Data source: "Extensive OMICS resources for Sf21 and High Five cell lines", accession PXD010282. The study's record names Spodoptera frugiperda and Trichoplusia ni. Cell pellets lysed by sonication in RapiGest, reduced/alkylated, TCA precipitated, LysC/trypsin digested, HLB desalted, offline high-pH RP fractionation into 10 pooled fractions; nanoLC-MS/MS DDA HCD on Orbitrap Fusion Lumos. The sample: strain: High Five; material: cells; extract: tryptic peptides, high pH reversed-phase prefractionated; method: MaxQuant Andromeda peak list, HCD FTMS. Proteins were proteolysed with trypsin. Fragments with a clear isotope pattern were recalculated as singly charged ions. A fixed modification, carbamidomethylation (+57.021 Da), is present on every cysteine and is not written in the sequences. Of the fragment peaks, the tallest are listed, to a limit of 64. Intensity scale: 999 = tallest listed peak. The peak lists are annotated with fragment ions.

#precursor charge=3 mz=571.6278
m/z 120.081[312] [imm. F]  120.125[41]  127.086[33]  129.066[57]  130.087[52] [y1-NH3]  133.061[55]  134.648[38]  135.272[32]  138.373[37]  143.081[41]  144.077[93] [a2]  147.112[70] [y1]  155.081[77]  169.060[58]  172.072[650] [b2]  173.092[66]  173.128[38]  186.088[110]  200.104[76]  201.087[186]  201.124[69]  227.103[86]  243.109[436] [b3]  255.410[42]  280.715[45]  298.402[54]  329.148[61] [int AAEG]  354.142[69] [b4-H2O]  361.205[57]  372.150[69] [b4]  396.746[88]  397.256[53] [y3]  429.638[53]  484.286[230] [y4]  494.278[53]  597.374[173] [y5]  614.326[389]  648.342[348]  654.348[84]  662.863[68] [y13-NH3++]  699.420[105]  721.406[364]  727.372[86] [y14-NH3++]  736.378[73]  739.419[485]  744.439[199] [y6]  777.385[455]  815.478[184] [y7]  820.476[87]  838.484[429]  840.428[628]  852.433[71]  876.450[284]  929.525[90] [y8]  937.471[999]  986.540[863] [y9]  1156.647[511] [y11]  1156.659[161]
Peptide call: (+43.01)-GAAEGQGLGNAFLSHIK, 85%
Formula: C74H117N23O24
Calculated mass: 1711.8642 Da
Intensity explained: 40%
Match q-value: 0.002
Measured neutral mass: 1711.862 Da
Stretches of unproven order: G1-A2, G5-Q6, G7-L8, H15-I16